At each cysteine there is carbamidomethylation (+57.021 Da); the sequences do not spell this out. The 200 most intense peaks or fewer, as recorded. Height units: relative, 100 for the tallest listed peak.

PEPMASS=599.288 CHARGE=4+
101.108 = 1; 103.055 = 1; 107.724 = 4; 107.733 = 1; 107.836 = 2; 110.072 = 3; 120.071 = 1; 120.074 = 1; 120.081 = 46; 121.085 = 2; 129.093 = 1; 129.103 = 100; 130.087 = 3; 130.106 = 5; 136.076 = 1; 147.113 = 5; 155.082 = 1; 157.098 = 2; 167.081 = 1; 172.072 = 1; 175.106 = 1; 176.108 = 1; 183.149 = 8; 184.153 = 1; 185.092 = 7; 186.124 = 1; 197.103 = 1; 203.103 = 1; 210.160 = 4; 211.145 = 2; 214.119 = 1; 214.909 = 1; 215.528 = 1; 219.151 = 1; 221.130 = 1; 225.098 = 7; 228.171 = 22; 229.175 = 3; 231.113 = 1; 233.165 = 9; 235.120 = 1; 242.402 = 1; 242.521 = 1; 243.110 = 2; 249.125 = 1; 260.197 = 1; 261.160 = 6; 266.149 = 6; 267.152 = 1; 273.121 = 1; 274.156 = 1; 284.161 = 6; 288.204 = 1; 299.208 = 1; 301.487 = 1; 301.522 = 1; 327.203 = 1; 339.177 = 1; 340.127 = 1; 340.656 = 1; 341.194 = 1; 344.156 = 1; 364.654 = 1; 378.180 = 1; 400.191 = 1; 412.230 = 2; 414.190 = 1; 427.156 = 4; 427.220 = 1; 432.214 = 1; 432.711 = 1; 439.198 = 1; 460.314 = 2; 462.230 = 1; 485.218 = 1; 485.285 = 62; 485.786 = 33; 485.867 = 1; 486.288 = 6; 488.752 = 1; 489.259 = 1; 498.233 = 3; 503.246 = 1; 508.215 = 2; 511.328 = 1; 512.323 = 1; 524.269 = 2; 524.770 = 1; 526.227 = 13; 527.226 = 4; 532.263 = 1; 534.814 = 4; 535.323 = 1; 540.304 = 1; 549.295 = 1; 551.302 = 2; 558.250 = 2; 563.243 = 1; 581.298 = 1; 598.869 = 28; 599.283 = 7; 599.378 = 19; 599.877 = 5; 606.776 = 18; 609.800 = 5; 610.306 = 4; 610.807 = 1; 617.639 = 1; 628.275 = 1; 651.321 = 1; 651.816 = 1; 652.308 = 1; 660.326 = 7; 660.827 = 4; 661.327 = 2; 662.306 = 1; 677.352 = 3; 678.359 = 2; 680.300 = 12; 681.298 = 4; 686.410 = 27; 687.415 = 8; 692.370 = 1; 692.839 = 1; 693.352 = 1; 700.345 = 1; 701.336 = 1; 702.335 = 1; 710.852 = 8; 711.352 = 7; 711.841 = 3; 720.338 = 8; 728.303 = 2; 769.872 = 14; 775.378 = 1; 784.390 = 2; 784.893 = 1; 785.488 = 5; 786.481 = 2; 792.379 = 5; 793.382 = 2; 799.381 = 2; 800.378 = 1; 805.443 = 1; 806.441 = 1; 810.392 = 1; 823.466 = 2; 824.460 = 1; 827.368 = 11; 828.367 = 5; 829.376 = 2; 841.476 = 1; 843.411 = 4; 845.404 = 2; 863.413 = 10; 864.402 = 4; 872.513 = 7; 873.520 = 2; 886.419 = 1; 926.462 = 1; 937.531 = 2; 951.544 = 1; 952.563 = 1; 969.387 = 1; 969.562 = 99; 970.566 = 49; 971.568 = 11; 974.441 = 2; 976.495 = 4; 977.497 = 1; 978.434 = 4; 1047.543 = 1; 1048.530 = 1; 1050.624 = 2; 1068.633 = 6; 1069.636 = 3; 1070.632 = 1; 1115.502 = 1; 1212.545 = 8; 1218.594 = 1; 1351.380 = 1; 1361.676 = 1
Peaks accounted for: 147.113 [y1 +K], 341.194 [y3 +GH], 412.230 [y4 +A], 549.295 [y5 +H], 677.352 [y6 +Q], 339.177 [y6^2+], 792.379 [y7 +D], 863.413 [y8 +A], 432.214 [y8^2+], 976.495 [y9 +L], 488.752 [y9^2+], 1047.543 [y10 +A], 524.269 [y10^2+], 581.298 [y11^2+ +N], 1218.594 [y12 +G], 609.800 [y12^2+], 660.326 [y13^2+ +T], 710.852 [y14^2+ +T], 784.390 [y15^2+ +F], 886.419 [y17^2+ +GF], 225.098 [b2 +SH], 427.156 [b4 +SD], 526.227 [b5 +V], 680.300 [b7 +PG], 340.656 [b7^2+], 827.368 [b8 +F], 414.190 [b8^2+], 974.441 [b9 +F], 129.103 [y1-H2O], 130.087 [y1-NH3], 532.263 [y5-NH3], 845.404 [y8-H2O], 651.321 [y13-H2O^2+], 651.816 [y13-NH3^2+], 702.335 [y14-NH3^2+], 775.378 [y15-H2O^2+], 508.215 [b5-H2O], 1115.502 [b22-H2O^2+], 197.103 [a2], 498.233 [a5], 652.308 [a7], 599.283 [p^4+], 243.110 [GNA internal], 273.121 [TGN internal], 340.127 [HSD internal], 344.156 [TGNA internal], 439.198 [HSDV internal], 101.108 [immonium K], 110.072 [immonium H], 120.081 [immonium F], 121.085 [immonium F iso1], 130.106 [y1-H2O iso1], 432.711 [y8^2+ iso1], 524.770 [y10^2+ iso1], 527.226 [b5 iso1], 610.306 [y12^2+ iso1], 610.807 [y12^2+ iso2], 660.827 [y13^2+ iso1], 661.327 [y13^2+ iso2], 678.359 [y6 iso1], 681.298 [b7 iso1], 711.352 [y14^2+ iso1], 784.893 [y15^2+ iso1], 793.382 [y7 iso1], 828.367 [b8 iso1], 829.376 [b8 iso2], 977.497 [y9 iso1]
Likeliest peptide: SHSDVPGFFTTGNALADQHAGHK
Certainty: high
Could also be: none
Molecular formula: C104H152N32O34; Cleavages seen: 19 of 22; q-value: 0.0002; Neutral mass: 2393.123 Da; Stretches of unproven order: S1-H2, S3-D4, G21-H22

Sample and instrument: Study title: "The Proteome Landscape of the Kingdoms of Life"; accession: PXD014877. Conditions of this sample: organism: Gallus gallus; fraction: high-pH fraction 7. Proteins were digested with trypsin. Instrument = Q Exactive; fragmentation = HCD.